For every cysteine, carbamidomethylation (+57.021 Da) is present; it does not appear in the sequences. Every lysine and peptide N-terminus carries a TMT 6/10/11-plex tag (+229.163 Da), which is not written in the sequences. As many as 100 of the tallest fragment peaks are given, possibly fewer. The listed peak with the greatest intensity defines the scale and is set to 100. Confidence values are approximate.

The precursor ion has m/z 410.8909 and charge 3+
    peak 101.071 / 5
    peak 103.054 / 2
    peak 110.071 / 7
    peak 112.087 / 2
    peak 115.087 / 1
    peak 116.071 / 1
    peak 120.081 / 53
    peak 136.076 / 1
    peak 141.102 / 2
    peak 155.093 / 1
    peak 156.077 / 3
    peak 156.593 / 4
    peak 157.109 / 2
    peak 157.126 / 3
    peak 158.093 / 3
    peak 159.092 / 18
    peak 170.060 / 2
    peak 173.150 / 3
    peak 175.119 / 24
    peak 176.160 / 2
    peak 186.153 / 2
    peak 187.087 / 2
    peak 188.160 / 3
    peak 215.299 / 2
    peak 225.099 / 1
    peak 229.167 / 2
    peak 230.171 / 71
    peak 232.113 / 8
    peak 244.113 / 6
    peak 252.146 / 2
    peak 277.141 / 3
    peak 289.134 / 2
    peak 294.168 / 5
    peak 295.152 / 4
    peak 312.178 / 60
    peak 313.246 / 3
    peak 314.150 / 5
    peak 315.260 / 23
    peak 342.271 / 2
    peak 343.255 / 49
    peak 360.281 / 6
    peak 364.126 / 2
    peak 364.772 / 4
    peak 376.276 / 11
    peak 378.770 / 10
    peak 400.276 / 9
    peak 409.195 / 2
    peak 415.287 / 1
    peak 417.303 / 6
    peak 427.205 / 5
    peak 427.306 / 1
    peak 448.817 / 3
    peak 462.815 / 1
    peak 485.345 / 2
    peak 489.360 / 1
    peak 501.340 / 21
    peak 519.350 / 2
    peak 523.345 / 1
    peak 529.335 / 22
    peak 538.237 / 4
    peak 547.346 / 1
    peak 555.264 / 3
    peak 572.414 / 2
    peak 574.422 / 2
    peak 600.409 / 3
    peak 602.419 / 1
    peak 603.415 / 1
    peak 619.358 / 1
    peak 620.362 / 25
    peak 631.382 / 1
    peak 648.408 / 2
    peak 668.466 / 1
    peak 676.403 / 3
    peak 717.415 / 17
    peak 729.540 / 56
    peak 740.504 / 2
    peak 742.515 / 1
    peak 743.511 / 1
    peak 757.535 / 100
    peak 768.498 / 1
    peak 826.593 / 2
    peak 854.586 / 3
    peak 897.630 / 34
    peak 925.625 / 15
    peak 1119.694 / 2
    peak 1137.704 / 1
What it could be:
1. IWFQN[+0.9840]HR (0.99)
PTMs: deamidation on N5
Formula: C55[13C]4H84N15[15N]O13
Explained intensity: 50%
Order taken from the database: none
Annotation:
- 175.12: y1
- 312.18: y2
- 156.59: y2(2+)
- 427.21: y3
- 555.26: y4
- 343.26: b1
- 529.34: b2
- 676.40: b3
- 157.11: y1-H2O
- 158.09: y1-NH3
- 294.17: y2-H2O
- 295.15: y2-NH3
- 409.20: y3-H2O
- 538.24: y4-NH3
- 315.26: a1
- 501.34: a2
- 648.41: a3
- 101.07: Imm-Q
- 110.07: Imm-H
- 112.09: Imm-R-NH3
- 120.08: Imm-F
- 159.09: Imm-W
- 230.17: tag ion

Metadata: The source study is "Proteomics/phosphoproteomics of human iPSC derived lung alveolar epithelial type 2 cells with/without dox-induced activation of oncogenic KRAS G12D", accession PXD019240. Organism: Homo sapiens. Experimental condition: strain: iPSC line with NKX2-1 GFP and SFTPC tdTomato reporters; material: iPSC-derived alveolar epithelial type 2 cells; genotype: doxycycline-inducible KRAS G12D in AAVS1; extract: whole proteome; tmt mix: doxycycline vs vehicle. The peptides result from digestion with trypsin. The experiment used Q Exactive HF-X as its mass spectrometer. Multiply charged fragments may be listed at their singly charged m/z, since the data were charge-deconvoluted.